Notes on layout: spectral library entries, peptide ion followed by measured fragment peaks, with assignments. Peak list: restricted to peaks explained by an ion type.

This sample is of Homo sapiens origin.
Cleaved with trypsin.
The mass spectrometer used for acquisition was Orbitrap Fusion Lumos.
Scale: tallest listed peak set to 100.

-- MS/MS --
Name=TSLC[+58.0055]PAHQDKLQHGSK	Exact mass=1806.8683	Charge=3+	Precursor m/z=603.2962
110.071: 12 "H immonium"
129.101: 11 "y1-H2O"
147.112: 5 "y1"
161.092: 30 "a2"
171.076: 4 "b2-H2O"
173.127: 7 "SL-CO internal"
189.087: 40 "b2"
201.124: 4 "SL internal"
247.109: 13 "LC[+58.0055]-CO internal"
275.103: 7 "LC[+58.0055] internal"
284.160: 31 "b3-H2O"
291.166: 8 "y3"
302.170: 7 "b3"
428.226: 8 "y4"
463.184: 5 "b4"
589.303: 17 "y10 2+"
597.290: 12 "p-H2O 3+"
664.346: 7 "y12-H2O 2+"
664.845: 10 "y12-H2O 2+ isotope"
669.363: 8 "y6"
673.351: 100 "y12 2+"
744.856: 13 "y13-H2O 2+"
753.859: 62 "y13 2+"
801.397: 7 "y14-H2O 2+"
810.402: 71 "y14 2+"
845.409: 5 "y15-NH3 2+"
853.916: 25 "y15 2+"
Confidence: 99%